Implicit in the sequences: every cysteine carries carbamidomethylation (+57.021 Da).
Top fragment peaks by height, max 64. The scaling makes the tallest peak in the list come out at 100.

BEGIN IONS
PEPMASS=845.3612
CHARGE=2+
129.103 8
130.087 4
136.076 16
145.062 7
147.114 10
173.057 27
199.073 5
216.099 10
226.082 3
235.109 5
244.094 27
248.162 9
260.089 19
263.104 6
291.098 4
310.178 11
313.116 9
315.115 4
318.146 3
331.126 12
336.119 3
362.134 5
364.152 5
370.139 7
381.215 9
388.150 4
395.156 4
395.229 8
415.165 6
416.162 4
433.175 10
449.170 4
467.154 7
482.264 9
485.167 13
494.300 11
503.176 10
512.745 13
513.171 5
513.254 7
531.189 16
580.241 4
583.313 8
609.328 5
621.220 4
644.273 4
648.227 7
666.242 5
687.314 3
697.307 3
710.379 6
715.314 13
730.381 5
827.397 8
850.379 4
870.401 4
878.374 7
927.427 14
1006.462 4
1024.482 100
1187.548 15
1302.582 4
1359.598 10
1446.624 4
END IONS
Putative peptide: DGASGDYPGCTDLAYK
Conf.: 99%
Molecular formula: C71H104N18O28S
Bond coverage: 14 of 15
Measured neutral mass: 1688.708 Da
Identified fragments: [(1024.482, "y9"), (173.057, "b2"), (244.094, "b3"), (260.089, "SGD internal"), (531.189, "PGCTD internal"), (136.076, "imm(Y)"), (1187.548, "y10"), (927.427, "y8"), (485.167, "b6-18"), (512.745, "y9(2+)"), (331.126, "b4"), (310.178, "y2"), (494.300, "y4"), (503.176, "b6"), (433.175, "GDYP internal"), (147.114, "y1"), (1359.598, "y12"), (216.099, "a3"), (313.116, "b4-18"), (381.215, "y3"), (129.103, "y1-18"), (370.139, "b5-18"), (145.062, "a2"), (648.227, "b7-18"), (710.379, "y6"), (666.242, "b7"), (609.328, "y5"), (235.109, "AY internal"), (1446.624, "y13"), (1302.582, "y11"), (388.150, "b5"), (644.273, "PGCTDL internal"), (130.087, "y1-17"), (315.115, "PGC internal"), (870.401, "y7"), (1006.462, "y9-18"), (416.162, "PGCT internal"), (318.146, "YPG internal"), (336.119, "GDY internal"), (226.082, "b3-18")]

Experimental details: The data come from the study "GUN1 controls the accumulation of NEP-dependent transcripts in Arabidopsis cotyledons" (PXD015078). Sample from Arabidopsis thaliana. Sample details: strain: Col-0; genotype: wild type; material: seedlings (cotyledons); treatment: lincomycin; time: 6 days after sowing; extract: soluble protein fraction. Peptides were generated by digestion with trypsin. Instrument of acquisition: Q Exactive.